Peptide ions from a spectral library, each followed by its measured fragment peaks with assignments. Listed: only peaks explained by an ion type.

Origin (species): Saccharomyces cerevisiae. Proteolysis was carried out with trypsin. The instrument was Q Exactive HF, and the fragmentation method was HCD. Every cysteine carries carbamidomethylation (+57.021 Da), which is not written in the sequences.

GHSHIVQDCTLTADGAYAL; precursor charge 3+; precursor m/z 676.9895
195.088 42 b2
203.140 95 y2
244.094 69 internal ADG
270.109 24 internal TAD-H2O
282.120 23 b3
288.120 23 internal TAD
338.181 31 internal SHI
343.163 24 internal VQD
380.198 33 b7^2+
401.165 25 b4-H2O
419.180 58 b4
437.712 62 b8^2+
517.728 22 b9^2+
532.264 100 b5
559.246 28 b10-H2O^2+
568.250 31 b10^2+
603.339 20 a6
616.287 20 b11-NH3^2+
631.332 89 b6
666.315 19 b12-H2O^2+
666.816 20 b12-H2O^2+ 13C
759.394 42 b7
865.419 30 y16-H2O^2+
874.419 61 b8
1034.452 20 b9
1117.489 42 b10-H2O
1135.497 24 b10
P(correct): 99%